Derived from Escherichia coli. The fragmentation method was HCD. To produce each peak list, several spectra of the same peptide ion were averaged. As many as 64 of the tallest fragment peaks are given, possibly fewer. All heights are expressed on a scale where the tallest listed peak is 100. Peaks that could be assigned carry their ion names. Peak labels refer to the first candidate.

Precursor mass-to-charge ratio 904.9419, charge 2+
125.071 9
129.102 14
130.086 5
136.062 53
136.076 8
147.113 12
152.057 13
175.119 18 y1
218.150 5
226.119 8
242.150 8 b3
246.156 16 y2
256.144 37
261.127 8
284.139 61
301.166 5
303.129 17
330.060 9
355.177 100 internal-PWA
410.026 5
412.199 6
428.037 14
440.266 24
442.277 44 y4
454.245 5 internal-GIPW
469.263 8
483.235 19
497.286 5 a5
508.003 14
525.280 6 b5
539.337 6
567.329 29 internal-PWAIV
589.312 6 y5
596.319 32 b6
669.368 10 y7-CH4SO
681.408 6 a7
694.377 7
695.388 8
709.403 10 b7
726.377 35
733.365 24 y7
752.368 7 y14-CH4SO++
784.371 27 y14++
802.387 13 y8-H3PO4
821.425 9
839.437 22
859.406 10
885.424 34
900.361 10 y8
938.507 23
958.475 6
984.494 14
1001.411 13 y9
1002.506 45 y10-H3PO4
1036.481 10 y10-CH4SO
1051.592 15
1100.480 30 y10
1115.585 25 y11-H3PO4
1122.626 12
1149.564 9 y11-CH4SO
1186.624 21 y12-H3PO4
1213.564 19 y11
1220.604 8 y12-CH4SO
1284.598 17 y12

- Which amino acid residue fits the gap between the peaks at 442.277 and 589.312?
  That is a gap of 147.035, so it matches methionine (M) with oxidation (residue mass 147.035).

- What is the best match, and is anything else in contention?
  AGIPWAIVTS[+79.9663]GSM[+15.9949]PVAR (prob. 95%)

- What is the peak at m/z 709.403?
  The annotation at m/z 709.403 is b7, which stands for the first 7 residues (AGIPWAI), charge 1+.

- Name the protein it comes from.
  Hexitol phosphatase A (hxpA, P77625), residues 98 to 114.

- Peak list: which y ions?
  y1, y2, y4, y5, y7, y8, y9, y10, y11, y12 and y14.

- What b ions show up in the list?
  b3, b5, b6 and b7.